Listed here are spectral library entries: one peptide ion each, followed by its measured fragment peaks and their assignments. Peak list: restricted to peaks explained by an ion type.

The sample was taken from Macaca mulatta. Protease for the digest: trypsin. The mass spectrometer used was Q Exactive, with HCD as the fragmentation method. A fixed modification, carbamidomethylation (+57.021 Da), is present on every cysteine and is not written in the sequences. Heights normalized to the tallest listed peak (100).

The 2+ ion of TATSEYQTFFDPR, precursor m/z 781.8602
• {101.072, 2} (immonium Q)
• {120.081, 4} (immonium F)
• {136.076, 5} (immonium Y)
• {145.097, 11} (a2)
• {171.076, 3} (int TS-H2O)
• {173.092, 16} (b2)
• {175.119, 9} (y1)
• {189.087, 2} (int TS)
• {217.082, 1} (int SE)
• {230.114, 2} (int QT)
• {255.145, 2} (y2-NH3)
• {256.129, 1} (b3-H2O)
• {272.172, 100} (y2)
• {274.141, 6} (b3)
• {300.119, 4} (int TSE-H2O)
• {318.130, 2} (int TSE)
• {387.195, 1} (y3)
• {472.203, 4} (b5-H2O)
• {481.190, 1} (int TSEY)
• {490.212, 1} (b5)
• {534.268, 1} (y4)
• {635.269, 1} (b6-H2O)
• {681.333, 4} (y5)
• {893.420, 1} (y7-NH3)
• {910.435, 7} (y7)
• {1073.505, 8} (y8)
• {1289.573, 3} (y10)
ID confidence: 0.99

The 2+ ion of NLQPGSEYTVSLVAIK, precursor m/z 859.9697
• {101.071, 100} (immonium Q)
• {130.086, 7} (y1-NH3)
• {136.076, 29} (immonium Y)
• {147.113, 14} (y1)
• {200.139, 76} (a2)
• {228.134, 55} (b2)
• {242.150, 4} (int LQ)
• {260.197, 7} (y2)
• {331.235, 11} (y3)
• {338.183, 7} (b3-H2O)
• {339.166, 18} (b3-NH3)
• {356.193, 87} (b3)
• {371.158, 7} (int PGSE)
• {430.302, 3} (y4)
• {630.416, 14} (y6)
• {682.375, 35} (y13++)
• {729.481, 6} (y7)
• {737.402, 27} (y14-H2O++)
• {830.532, 12} (y8)
• {993.596, 14} (y9)
• {1122.632, 7} (y10)
• {1266.680, 6} (y12)
• {1363.746, 88} (y13)
ID confidence: 0.99

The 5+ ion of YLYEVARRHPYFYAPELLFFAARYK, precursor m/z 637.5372
• {110.072, 2} (immonium H)
• {120.081, 66} (immonium F)
• {129.102, 3} (y1-H2O)
• {136.076, 100} (immonium Y)
• {147.113, 3} (y1)
• {199.108, 3} (int PE-CO)
• {201.123, 3} (int EV-CO)
• {227.103, 11} (int PE)
• {229.118, 4} (int EV)
• {233.165, 4} (int LF-CO)
• {249.159, 48} (a2)
• {261.159, 3} (int LF)
• {267.149, 4} (int FF-CO)
• {277.155, 9} (b2)
• {295.145, 2} (int FF)
• {304.680, 2} (y5++)
• {340.187, 6} (int PEL)
• {378.213, 9} (y6++)
• {451.748, 14} (y7++)
• {508.291, 7} (y8++)
• {537.315, 14} (y4)
• {608.351, 28} (y5)
• {677.877, 12} (y11++)
• {724.877, 3} (b11++)
• {755.419, 36} (y6)
• {798.407, 9} (b12++)
• {879.941, 10} (b13++)
• {902.487, 31} (y7)
• {915.458, 17} (b14++)
• {989.515, 3} (y16-H2O++)
• {1015.565, 6} (y8)
• {1028.510, 16} (b16++)
• {1085.039, 6} (b17++)
ID confidence: 0.99